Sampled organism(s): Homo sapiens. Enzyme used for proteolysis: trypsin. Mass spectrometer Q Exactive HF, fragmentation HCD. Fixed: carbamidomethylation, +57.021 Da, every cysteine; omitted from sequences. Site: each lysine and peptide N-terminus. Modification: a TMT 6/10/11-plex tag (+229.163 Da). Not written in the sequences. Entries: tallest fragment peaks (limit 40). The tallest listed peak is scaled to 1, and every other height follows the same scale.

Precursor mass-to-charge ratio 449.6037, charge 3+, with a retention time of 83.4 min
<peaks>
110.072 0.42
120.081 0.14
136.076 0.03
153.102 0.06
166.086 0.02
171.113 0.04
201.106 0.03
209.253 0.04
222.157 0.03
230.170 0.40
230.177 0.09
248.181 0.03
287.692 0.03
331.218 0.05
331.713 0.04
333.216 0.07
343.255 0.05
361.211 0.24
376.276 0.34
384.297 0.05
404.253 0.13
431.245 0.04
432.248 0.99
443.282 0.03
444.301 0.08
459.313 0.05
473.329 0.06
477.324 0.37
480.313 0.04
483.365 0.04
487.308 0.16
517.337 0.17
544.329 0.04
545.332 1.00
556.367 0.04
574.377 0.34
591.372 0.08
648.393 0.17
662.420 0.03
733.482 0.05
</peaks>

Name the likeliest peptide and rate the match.
#1 MALPMPTK (99%)

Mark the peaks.
- 376.276: y1
- 477.324: y2
- 574.377: y3
- 287.692: y3²⁺
- 361.211: b1
- 432.248: b2
- 545.332: b3
- 459.313: y2-H2O
- 556.367: y3-H2O
- 333.216: a1
- 404.253: a2
- 517.337: a3
- 230.170: cleaved tag

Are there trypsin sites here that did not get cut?
None.

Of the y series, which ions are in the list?
y1, y2 and y3.

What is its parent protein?
Disco-interacting protein 2 homolog B (DIP2B, Q9P265), residues 119 to 126.

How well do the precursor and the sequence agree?
The calculated m/z is 449.6029, so the error is +1.9 ppm.